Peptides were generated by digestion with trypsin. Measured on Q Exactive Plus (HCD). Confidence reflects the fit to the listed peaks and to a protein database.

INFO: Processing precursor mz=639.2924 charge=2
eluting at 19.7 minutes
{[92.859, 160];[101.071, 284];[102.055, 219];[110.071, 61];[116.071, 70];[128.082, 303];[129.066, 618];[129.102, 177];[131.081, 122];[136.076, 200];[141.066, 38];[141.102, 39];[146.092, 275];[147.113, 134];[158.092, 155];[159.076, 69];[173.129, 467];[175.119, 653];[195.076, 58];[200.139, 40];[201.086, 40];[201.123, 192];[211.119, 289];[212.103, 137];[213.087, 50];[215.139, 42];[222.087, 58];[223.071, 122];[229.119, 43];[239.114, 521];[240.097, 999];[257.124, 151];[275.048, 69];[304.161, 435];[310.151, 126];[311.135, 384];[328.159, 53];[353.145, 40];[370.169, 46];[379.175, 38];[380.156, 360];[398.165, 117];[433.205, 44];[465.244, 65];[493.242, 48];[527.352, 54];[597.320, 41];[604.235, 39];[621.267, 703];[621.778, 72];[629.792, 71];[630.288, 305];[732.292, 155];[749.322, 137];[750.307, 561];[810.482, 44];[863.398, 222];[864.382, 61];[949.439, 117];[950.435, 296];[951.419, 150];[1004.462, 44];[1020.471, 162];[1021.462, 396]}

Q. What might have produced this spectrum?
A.
- QQASIQ(+0.98)GMEER | very high

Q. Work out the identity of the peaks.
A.
240.097 → b2-NH3
621.267 → y5
175.119 → y1
750.307 → y6
239.114 → b2-H2O
173.129 → int. SI-CO
304.161 → y2
1021.462 → y9
311.135 → y5++
630.288 → precursor-H2O++
950.435 → y8
101.071 → a1
863.398 → y7
102.055 → imm E
201.123 → int. SI
732.292 → y6-H2O
158.092 → y1-NH3
257.124 → b2
310.151 → b3-H2O
131.081 → int. AS-CO
398.165 → b4-NH3
159.076 → int. AS
328.159 → b3
433.205 → y3
604.235 → y5-NH3
141.066 → int. AS-H2O

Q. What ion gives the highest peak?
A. The peak at m/z 240.097 belongs to b2-NH3, i.e. the first 2 residues (QQ), charge 1+ after loss of ammonia.